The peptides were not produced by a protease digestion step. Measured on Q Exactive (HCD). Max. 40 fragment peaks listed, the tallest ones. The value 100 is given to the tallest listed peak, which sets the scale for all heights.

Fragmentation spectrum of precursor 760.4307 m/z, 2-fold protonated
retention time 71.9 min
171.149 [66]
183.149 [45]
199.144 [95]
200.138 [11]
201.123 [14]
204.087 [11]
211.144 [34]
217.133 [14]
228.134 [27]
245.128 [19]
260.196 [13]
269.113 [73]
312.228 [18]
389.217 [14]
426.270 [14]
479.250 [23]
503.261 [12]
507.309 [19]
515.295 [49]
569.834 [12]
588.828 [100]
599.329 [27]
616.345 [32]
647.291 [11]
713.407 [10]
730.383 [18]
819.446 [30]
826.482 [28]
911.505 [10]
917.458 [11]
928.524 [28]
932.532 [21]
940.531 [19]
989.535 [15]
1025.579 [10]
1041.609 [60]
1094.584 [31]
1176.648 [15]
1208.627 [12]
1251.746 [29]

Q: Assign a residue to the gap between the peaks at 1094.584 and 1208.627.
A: They sit 114.043 apart, and that matches asparagine (N) (residue mass 114.043).

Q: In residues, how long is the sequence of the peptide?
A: Length: 13 residues.

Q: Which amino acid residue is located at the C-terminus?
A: It is serine (S).

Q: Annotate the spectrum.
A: y2 at 269.113, y4 at 479.250, y9 at 1094.584, y10 at 1208.627, b2 at 199.144, b3 at 312.228, b4 at 426.270, b8 at 928.524, b9 at 1041.609, b10^2 at 569.834, b11 at 1251.746, b8-17 at 911.505, a2 at 171.149, internal LP-28 at 183.149, internal IN-28 at 200.138, internal LP at 211.144, internal IN at 228.134, internal PYK at 389.217, internal NPYK at 503.261, internal PYKNL at 616.345

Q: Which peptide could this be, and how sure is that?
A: VVINPYKNLPIYS
Estimated confidence: very high

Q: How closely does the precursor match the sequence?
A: The theoretical m/z is 760.4296, which gives an error of +1.5 ppm.

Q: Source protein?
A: Myosin-10 (MYH10, P35580), residues 123 to 135; it is shared, with other genes numbering 1.

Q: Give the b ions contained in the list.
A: b2, b3, b4, b8, b9, b10 and b11.

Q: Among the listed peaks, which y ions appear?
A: y2, y4, y9 and y10.